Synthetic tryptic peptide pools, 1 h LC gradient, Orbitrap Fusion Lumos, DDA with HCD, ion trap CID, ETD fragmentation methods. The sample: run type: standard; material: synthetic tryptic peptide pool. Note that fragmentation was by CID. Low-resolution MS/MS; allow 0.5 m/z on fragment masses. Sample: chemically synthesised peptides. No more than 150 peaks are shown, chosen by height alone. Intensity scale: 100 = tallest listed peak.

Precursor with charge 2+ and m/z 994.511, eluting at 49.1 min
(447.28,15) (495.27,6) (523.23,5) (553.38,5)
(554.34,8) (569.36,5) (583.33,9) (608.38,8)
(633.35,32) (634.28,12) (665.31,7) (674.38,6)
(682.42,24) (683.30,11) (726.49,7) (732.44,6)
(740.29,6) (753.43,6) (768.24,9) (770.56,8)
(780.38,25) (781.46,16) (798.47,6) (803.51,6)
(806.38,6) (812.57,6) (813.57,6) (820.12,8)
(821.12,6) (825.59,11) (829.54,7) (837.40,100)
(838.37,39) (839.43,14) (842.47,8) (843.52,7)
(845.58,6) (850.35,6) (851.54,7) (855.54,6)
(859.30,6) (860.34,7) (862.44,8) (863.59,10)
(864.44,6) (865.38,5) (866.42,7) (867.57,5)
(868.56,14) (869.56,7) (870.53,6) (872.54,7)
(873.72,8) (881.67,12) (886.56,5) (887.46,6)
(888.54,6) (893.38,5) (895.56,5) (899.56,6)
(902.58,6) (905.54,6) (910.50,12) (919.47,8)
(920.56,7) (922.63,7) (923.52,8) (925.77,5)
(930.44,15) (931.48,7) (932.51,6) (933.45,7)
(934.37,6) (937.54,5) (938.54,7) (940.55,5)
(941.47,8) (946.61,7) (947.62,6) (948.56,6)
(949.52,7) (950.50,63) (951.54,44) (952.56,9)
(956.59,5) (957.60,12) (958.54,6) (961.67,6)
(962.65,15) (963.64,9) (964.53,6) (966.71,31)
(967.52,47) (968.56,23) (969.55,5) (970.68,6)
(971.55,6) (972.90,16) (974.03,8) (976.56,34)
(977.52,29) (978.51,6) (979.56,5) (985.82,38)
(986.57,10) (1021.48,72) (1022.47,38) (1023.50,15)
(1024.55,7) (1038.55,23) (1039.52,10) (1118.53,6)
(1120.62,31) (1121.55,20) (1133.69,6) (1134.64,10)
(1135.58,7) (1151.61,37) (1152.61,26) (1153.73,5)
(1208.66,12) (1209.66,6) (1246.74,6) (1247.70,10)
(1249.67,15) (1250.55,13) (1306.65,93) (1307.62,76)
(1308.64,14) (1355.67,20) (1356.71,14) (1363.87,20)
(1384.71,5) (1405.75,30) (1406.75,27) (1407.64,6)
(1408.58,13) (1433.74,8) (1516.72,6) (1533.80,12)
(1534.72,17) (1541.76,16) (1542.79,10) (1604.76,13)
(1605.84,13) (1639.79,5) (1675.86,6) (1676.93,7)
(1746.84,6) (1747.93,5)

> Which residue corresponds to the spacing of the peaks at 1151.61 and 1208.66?
A difference of 57.05 is observed; it matches glycine (G), residue mass 57.02.

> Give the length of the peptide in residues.
The peptide is 19 residues long.

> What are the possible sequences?
- LQAAAQVGEVALGFWGQDK (0.90)

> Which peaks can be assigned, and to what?
447.28 y_4, 583.33 b_6, 633.35 y_5, 634.28 y_5+i, 665.31 b_7-NH3, 682.42 b_7, 683.30 b_7+i, 780.38 y_6, 781.46 y_6+i, 837.40 y_7, 838.37 y_7+i, 850.35 b_9-H2O, 868.56 b_9, 869.56 b_9+i, 933.45 y_8-NH3, 934.37 y_8-NH3+i, 949.52 b_10-H2O, 950.50 y_8, 951.54 y_8+i, 967.52 b_10, 968.56 b_10+i, 985.82 parent-H2O^2, 1021.48 y_9, 1022.47 y_9+i, 1038.55 b_11, 1039.52 b_11+i, 1120.62 y_10, 1121.55 y_10+i, 1133.69 b_12-H2O, 1134.64 b_12-NH3, 1135.58 b_12-NH3+i, 1151.61 b_12, 1152.61 b_12+i, 1208.66 b_13, 1209.66 b_13+i, 1249.67 y_11, 1250.55 y_11+i, 1306.65 y_12, 1307.62 y_12+i, 1355.67 b_14, 1356.71 b_14+i, 1405.75 y_13, 1406.75 y_13+i, 1516.72 y_14-NH3, 1533.80 y_14, 1541.76 b_15, 1542.79 b_15+i, 1604.76 y_15, 1605.84 y_15+i, 1675.86 y_16, 1676.93 y_16+i, 1746.84 y_17, 1747.93 y_17+i

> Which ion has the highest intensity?
m/z 837.40 = y_7; the last 7 residues (GFWGQDK), charge 1+.

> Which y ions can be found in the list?
y4, y5, y6, y7, y8, y9, y10, y11, y12, y13, y14, y15, y16 and y17.

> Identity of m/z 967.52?
m/z 967.52, ion b_10, the first 10 residues (LQAAAQVGEV), charge 1+.